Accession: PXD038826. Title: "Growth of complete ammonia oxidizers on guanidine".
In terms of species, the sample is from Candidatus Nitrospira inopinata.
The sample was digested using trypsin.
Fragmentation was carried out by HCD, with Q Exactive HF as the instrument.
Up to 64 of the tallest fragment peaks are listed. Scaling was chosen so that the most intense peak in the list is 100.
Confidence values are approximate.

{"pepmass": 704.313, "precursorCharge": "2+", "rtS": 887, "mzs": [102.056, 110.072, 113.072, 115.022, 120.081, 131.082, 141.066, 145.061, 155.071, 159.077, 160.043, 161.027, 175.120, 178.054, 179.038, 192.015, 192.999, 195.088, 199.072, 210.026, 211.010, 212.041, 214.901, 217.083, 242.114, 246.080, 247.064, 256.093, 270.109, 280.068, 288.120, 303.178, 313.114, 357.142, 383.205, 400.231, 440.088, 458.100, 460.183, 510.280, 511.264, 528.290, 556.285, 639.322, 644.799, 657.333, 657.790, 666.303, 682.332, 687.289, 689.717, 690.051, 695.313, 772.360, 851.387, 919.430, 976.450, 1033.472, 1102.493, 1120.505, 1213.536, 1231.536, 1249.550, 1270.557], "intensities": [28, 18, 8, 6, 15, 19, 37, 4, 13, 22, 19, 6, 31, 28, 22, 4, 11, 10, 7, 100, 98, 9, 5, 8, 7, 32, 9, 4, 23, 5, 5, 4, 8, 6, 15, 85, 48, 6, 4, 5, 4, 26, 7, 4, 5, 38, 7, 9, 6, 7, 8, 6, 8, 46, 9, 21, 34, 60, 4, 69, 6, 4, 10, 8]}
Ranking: {"GTESGGFDEQPQR": "very strong, 99%"}
Modified residues: none | Chemical formula: C57H86N18O24 | Cleavages seen: 11 of 12 | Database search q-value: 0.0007 | Source protein: Sulfatase-modifying factor enzyme-like domain-containing protein (NITINOP_3341, A0A0S4KYA8) | Position in protein: 73-85 | Protein's organism: Candidatus Nitrospira
Assignments: 400.23 y3, 1120.51 y10, 1033.47 y9, 772.36 y6, 657.33 y5, 141.07 b2-H2O, 976.45 y8, 175.12 y1, 102.06 immonium E, 528.29 y4, 270.11 b3-H2O, 159.08 b2, 919.43 y7, 131.08 a2, 120.08 immonium F, 383.21 y3-NH3, 1249.55 y11, 695.31 parent-H2O^2+, 217.08 internal ES, 199.07 internal ES-H2O, 357.14 b4-H2O, 288.12 b3, 510.28 y4-H2O, 511.26 y4-NH3, 1231.54 y11-H2O, 1102.49 y10-H2O, 145.06 internal SG, 639.32 y5-H2O, 303.18 y2